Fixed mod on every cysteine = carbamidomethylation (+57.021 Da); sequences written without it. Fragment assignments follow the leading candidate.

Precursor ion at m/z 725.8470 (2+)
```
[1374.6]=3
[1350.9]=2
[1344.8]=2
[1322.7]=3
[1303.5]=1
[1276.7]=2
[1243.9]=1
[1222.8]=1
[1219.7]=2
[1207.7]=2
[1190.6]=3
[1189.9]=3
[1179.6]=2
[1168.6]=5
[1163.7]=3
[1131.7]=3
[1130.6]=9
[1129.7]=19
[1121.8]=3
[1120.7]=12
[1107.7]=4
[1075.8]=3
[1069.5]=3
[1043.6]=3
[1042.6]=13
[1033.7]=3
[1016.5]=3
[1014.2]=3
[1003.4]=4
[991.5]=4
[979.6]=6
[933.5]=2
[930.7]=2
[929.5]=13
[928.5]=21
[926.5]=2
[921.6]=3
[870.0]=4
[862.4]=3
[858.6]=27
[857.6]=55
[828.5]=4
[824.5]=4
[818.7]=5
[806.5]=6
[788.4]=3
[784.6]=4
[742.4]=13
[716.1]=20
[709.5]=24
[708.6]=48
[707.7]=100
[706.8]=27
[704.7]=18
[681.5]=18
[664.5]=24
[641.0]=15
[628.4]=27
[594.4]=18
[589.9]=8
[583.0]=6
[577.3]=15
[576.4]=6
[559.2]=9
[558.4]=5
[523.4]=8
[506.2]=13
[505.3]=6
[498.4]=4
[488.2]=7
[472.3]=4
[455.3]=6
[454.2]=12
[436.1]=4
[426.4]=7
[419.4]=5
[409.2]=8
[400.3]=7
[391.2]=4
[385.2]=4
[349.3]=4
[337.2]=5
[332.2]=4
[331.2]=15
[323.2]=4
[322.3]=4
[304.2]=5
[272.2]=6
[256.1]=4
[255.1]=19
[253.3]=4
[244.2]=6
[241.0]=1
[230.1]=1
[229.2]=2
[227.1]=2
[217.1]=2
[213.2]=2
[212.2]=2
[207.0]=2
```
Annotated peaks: y2 +PK at 244.2 | y3 +S at 331.2 | y6 +PLS at 628.4 | y7 +N at 742.4 | y8 +D at 857.6 | y9 +A at 928.5 | y10 +N at 1042.6 | y11 +S at 1129.7 | b3 +SSF at 322.3 | b4 +S at 409.2 | b5 +N at 523.4 | b6 +A at 594.4 | b10 at 1033.7 | b11 +S at 1120.7 | b12 +S at 1207.7 | y4-H2O at 400.3 | b3-H2O at 304.2 | b4-H2O at 391.2 | b5-H2O at 505.3 | b5-NH3 at 506.2 | b6-H2O at 576.4 | b6-NH3 at 577.3 | b8-NH3 at 806.5 | b10-NH3 at 1016.5 | b12-NH3 at 1190.6 | a12 at 1179.6 | y8 iso1 at 858.6 | y9 iso1 at 929.5 | y10 iso1 at 1043.6 | b11 iso1 at 1121.8 | y11 iso1 at 1130.6
Peptide call: SSFSNADNPLSSPK
Certainty: 99%
Other contenders: none found
Bond coverage: 9 of 13
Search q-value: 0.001

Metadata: The biological material was derived from Populus tremula x Populus alba. Proteolysis: trypsin. Tandem mass spectra were obtained on LTQ Orbitrap Velos. Fragment tolerance: 0.5 m/z.